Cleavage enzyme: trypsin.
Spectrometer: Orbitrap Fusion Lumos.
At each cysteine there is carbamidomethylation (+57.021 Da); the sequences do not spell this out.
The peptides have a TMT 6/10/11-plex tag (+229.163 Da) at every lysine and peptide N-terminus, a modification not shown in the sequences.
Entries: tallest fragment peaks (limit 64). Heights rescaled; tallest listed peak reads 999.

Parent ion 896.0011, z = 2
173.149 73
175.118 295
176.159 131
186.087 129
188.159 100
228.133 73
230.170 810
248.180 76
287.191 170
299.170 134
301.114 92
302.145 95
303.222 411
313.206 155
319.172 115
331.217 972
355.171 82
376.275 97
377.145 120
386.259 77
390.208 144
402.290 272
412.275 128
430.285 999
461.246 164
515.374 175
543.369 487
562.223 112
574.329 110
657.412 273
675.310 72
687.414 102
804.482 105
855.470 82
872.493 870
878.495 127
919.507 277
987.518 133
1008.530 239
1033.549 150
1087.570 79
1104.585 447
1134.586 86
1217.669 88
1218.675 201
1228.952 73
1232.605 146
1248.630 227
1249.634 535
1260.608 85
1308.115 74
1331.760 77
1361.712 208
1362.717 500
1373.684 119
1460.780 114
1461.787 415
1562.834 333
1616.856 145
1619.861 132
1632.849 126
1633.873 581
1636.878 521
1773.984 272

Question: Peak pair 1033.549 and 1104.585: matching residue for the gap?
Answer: The peaks are 71.036 apart, matching alanine (A) with residue mass 71.037.

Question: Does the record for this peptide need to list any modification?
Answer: Nope.

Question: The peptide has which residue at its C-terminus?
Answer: Arginine, symbol R.

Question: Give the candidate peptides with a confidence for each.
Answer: TVINFDNAIIAAGSR
Conf.: 0.99

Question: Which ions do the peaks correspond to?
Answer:
- y1, 175.12
- y3, 319.17
- y4, 390.21
- y5, 461.25
- y6, 574.33
- y7, 687.41
- y9, 872.49
- y10, 987.52
- y11, 1134.59
- y12, 1248.63
- y13, 1361.71
- y14, 1460.78
- b1, 331.22
- b2, 430.29
- b3, 543.37
- b4, 657.41
- b5, 804.48
- b6, 919.51
- b7, 1033.55
- b8, 1104.59
- b9, 1217.67
- y3-NH3, 302.15
- y9-NH3, 855.47
- b2-H2O, 412.28
- a1, 303.22
- a2, 402.29
- a3, 515.37
- NA internal, 186.09
- IN internal, 228.13
- NAI internal, 299.17
- DNA internal, 301.11
- NFD internal, 377.15
- tag ion, 230.17

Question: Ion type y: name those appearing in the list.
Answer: y1, y3, y4, y5, y6, y7, y9, y10, y11, y12, y13 and y14.